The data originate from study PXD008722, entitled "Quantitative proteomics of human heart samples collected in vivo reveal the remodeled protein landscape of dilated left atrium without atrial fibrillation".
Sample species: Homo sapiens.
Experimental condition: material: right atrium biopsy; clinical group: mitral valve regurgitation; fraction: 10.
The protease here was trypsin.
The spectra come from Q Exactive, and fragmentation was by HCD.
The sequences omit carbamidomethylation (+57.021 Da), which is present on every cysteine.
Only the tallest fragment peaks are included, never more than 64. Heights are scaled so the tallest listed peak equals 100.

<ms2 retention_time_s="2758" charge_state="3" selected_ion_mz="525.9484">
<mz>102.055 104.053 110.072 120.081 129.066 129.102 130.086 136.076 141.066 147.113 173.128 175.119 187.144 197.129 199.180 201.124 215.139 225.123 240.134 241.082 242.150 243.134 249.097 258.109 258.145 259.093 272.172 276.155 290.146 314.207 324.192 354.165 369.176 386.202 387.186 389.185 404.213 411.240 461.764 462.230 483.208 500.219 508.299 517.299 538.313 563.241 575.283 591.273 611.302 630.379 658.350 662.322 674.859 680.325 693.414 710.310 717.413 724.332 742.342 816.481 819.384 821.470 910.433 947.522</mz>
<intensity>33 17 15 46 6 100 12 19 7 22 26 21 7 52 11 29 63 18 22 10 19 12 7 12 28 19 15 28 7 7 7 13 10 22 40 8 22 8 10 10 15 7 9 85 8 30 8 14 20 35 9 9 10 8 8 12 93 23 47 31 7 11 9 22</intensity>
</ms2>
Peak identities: 102.055 -> a1, 104.053 -> imm(M), 129.102 -> y1-H2O, 130.086 -> y1-NH3, 147.113 -> y1, 173.128 -> int(SL-CO), 201.124 -> int(SL), 215.139 -> a2, 225.123 -> b2-H2O, 241.082 -> int(EE-H2O), 242.150 -> int(LQ), 243.134 -> b2, 258.109 -> int(QE), 258.145 -> y2-H2O, 259.093 -> int(EE), 276.155 -> y2, 314.207 -> int(SLL), 354.165 -> b3-H2O, 386.202 -> y3-H2O, 387.186 -> y3-NH3, 389.185 -> int(EKM), 404.213 -> y3, 483.208 -> b4-H2O, 517.299 -> y4, 538.313 -> y9(2+), 611.302 -> b5-H2O, 630.379 -> y5, 658.350 -> y11-H2O(2+), 717.413 -> y6, 742.342 -> b6-H2O, 816.481 -> y7, 947.522 -> y8
Proposed sequence: ELEEKMVSLLQEK, 99%
Modified residues: none
Calculated monoisotopic mass: 1574.8226 Da
Precursor mass error: +0.5 ppm
Observed mass: 1574.823 Da
Order not fixed by the main ion series: E1-L2